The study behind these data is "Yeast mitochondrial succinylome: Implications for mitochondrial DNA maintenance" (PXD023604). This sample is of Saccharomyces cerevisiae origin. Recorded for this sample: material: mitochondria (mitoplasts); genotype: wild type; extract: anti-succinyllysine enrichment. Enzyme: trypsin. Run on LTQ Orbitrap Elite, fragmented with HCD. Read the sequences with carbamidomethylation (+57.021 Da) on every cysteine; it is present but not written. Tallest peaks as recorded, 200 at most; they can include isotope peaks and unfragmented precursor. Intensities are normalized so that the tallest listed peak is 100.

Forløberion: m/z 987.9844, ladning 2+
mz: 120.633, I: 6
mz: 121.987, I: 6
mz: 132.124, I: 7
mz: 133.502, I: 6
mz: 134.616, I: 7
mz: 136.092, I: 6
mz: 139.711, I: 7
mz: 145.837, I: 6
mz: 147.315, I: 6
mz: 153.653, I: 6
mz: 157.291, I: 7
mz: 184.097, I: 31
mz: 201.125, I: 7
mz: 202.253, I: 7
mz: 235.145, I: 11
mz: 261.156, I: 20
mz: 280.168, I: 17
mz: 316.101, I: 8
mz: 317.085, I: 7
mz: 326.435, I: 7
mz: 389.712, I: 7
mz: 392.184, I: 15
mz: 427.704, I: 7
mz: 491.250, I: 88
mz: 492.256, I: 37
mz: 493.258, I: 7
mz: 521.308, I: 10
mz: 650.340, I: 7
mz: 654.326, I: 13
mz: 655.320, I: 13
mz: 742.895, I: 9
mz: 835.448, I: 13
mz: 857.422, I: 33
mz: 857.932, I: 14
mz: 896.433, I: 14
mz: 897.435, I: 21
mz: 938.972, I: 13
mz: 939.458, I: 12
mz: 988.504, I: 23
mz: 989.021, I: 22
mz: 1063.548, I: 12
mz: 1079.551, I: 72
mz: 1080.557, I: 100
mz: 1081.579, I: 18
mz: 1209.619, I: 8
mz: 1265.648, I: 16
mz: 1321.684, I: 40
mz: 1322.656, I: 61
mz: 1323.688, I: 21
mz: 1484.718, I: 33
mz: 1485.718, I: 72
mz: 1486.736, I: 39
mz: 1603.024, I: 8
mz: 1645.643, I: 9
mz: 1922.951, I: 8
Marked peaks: 261.156 [y2 +NK]; 521.308 [y4 +FL]; 1079.551 [y9]; 1484.718 [y13]; 491.250 [b3 +VYK[+100.0160]]; 235.145 [a2]; 492.256 [b3+i]; 493.258 [b3+2i]
Candidates:
1. VYK[+100.0160]YGGQPFANEFLNK: probable, 90%
Modifications: succinylation on K3
Formula: C93H131N21O27
Calculated monoisotopic mass: 1973.9523 Da
Error: +1.0 ppm
Intensity explained: 26%
Bond coverage: 4 of 15
Source protein: Mitochondrial GTP/GDP carrier protein 1 (GGC1, P38988)
Measured neutral mass: 1973.954 Da